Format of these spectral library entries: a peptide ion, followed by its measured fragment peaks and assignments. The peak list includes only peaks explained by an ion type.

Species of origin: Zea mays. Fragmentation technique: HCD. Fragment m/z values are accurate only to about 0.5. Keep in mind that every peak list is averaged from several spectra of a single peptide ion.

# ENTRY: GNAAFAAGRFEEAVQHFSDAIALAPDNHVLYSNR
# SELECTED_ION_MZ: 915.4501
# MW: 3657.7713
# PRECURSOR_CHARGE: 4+
#MZ	Rel. Int.	annotation
175.13	176	y1
243.17	155	b3
501.92	182	y8++
539.31	256	y4
608.07	811	y10++
643.54	368	y11++
652.45	569	y5
653.49	235	y5 M+1
751.54	395	y6
752.60	164	y6 M+1
829.19	301	b16++
888.70	214	y7
902.68	280	b17++
928.76	167	y17++
946.32	159	b18++
970.55	193	b28+++
1002.48	269	y8 or y18++
1003.67	592	b19++
1039.35	748	b20++
1095.86	545	b21++
1117.65	159	y9
1131.36	990	b22++
1187.91	283	b23++
1214.69	999	y10
1215.65	600	y10 M+1
1223.03	272	b24++
1285.70	216	y11
1286.71	158	y11 M+1
1391.76	196	b14
1519.85	257	b15
1520.89	224	b15 M+1
$$$$
Conf.: 0.99